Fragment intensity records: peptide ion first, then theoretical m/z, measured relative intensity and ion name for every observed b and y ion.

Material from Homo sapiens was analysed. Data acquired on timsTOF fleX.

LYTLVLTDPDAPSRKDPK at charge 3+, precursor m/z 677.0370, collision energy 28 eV
378.2024|0.35 = b3
449.7589|0.51 = y8(2+)
507.2724|0.29 = y9(2+)
555.7988|1.00 = y10(2+)
590.3548|0.32 = b5
663.8361|0.34 = y12(2+)
703.4389|0.38 = b6
720.3781|0.65 = y13(2+)
769.9123|0.54 = y14(2+)
826.4543|0.65 = y15(2+)
827.4734|0.41 = y7
876.9781|0.20 = y16(2+)
893.4727|0.37 = b16(2+)
941.9991|0.45 = b17(2+)
958.5098|0.32 = y17(2+)

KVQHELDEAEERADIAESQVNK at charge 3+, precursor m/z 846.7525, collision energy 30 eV
261.1557|0.57 = y2
493.2881|0.88 = b4
622.3307|0.24 = b5
735.4148|0.45 = b6
825.8895|0.81 = b14(2+)
850.4418|0.19 = b7
888.4785|0.43 = y8
979.4843|0.38 = b8
1025.9874|1.00 = b18(2+)
1139.5509|0.72 = b20(2+)

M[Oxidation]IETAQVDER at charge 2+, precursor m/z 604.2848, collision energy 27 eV
261.1267|0.70 = b2
304.1616|0.79 = y2
390.1693|0.11 = b3
419.1885|0.45 = y3
491.2170|0.73 = b4
518.2569|0.49 = y4
562.2542|0.74 = b5
646.3155|0.26 = y5
690.3127|0.38 = b6
717.3526|0.70 = y6
789.3811|0.11 = b7
818.4003|1.00 = y7
947.4429|0.40 = y8
1033.4507|0.21 = b9
1060.5270|0.28 = y9

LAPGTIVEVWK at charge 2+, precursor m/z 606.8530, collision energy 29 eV
333.1921|0.65 = y2
432.2605|0.98 = y3
440.2504|0.56 = b5
561.3031|0.69 = y4
660.3715|0.58 = y5
773.4556|1.00 = y6
874.5033|0.95 = y7
880.5139|0.44 = b9
931.5247|0.53 = y8
1028.5775|0.86 = y9
1099.6146|0.33 = y10